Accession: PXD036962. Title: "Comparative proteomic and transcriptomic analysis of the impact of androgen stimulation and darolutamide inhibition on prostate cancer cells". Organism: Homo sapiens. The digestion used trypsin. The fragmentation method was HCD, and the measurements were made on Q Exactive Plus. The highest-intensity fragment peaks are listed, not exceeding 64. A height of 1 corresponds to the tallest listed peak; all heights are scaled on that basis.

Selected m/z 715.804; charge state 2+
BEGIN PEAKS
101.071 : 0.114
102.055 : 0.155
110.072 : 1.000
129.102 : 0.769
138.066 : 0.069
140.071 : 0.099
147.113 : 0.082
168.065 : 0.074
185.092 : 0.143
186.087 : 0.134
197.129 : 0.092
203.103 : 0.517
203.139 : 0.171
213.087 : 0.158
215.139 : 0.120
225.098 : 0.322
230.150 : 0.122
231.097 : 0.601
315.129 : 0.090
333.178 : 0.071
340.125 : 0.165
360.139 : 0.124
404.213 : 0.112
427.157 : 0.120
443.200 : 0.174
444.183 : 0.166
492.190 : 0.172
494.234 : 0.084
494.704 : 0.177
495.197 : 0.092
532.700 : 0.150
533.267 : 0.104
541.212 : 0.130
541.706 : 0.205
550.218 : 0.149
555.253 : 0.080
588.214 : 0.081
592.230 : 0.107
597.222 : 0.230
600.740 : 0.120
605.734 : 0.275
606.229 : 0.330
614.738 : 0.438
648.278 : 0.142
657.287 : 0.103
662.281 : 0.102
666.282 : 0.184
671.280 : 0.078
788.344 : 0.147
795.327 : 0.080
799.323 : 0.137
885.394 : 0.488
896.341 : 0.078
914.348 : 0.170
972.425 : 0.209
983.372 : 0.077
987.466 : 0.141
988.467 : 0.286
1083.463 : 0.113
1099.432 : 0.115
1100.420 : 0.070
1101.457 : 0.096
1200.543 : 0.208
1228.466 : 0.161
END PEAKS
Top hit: HSDSKEDDGQEIA [0.99]
PTMs: none; Molecular formula: C56H87N17O27; Share of listed intensity explained: 40%; Bond coverage: 9 of 12; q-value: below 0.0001
Peak assignments: 101.071 -> Q immonium, 102.055 -> E immonium, 110.072 -> H immonium, 203.139 -> y2, 225.098 -> b2, 315.129 -> int(GQE), 340.125 -> b3, 427.157 -> b4, 541.212 -> b10-H2O(2+), 541.706 -> b10-NH3(2+), 550.218 -> b10(2+), 555.253 -> b5, 605.734 -> b11-H2O(2+), 606.229 -> b11-NH3(2+), 614.738 -> b11(2+), 662.281 -> b12-H2O(2+), 666.282 -> b6-H2O, 671.280 -> b12(2+), 799.323 -> b7, 896.341 -> b8-H2O, 914.348 -> b8, 1099.432 -> b10, 1228.466 -> b11